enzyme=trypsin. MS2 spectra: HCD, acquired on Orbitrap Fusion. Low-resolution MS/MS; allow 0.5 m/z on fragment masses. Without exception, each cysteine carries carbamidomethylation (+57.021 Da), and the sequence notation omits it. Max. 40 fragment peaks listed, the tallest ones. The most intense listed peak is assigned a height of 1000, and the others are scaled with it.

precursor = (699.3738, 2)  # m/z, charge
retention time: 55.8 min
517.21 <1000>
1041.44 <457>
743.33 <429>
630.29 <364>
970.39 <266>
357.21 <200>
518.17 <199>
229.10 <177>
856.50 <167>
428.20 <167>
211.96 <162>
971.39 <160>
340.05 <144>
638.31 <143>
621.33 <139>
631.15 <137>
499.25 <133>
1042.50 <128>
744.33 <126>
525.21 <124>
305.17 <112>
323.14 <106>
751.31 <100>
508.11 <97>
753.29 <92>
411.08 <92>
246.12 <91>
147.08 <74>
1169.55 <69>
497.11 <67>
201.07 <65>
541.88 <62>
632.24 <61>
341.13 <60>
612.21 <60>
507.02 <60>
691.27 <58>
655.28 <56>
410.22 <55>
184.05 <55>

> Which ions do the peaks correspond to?
517.21,y5
1041.44,y10
743.33,y7
630.29,y6
970.39,y9
357.21,b3
518.17,y5 isotope
229.10,b2
856.50,y8
428.20,b4
211.96,b2-NH3
971.39,y9 isotope
340.05,b3-NH3
638.31,b6-NH3
631.15,y6 isotope
499.25,y5-H2O
1042.50,y10 isotope
744.33,y7 isotope
525.21,b5-NH3
305.17,y3
751.31,b7-NH3
411.08,b4-NH3
147.08,y1
1169.55,y11
201.07,a2
612.21,y6-H2O
655.28,b6
410.22,b4-H2O

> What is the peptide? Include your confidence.
1. NNQANILLPDGTK, 99%